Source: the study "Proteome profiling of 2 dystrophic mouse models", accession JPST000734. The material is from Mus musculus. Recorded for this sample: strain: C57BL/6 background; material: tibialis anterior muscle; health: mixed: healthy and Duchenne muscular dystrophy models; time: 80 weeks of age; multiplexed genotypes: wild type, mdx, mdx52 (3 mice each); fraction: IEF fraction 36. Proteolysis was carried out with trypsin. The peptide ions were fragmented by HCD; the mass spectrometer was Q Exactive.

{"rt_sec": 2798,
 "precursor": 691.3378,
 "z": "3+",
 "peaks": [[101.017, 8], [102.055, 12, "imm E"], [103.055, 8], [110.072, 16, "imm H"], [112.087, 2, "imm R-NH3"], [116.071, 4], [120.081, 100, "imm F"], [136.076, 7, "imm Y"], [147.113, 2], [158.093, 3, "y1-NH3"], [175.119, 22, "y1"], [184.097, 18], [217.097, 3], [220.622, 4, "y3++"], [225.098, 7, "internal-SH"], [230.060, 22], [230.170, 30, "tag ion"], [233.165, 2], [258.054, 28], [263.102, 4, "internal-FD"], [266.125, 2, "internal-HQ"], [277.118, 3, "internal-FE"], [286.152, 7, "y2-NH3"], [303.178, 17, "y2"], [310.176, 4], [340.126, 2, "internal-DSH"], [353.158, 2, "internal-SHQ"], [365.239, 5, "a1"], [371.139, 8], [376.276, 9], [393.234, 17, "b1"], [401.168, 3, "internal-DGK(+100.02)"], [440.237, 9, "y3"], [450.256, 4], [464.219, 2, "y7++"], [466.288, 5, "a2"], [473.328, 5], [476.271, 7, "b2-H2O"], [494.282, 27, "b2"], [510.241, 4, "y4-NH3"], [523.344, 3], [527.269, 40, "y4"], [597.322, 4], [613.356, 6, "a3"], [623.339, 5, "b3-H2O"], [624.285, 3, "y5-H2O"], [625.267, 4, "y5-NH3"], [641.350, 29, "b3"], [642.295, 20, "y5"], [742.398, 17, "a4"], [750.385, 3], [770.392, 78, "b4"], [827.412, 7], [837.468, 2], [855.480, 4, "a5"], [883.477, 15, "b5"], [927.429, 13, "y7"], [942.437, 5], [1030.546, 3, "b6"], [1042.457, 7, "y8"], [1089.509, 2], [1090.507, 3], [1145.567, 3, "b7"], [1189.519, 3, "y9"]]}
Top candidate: (+229.16)-YTFEIFDGK(+100.02)DSHQR
Confidence in the match: fairly confident
Formula: C90[13C]4H135N22[15N]O30
Calculated monoisotopic mass: 2070.9850 Da
Error: +3.2 ppm
Explained intensity: 78%
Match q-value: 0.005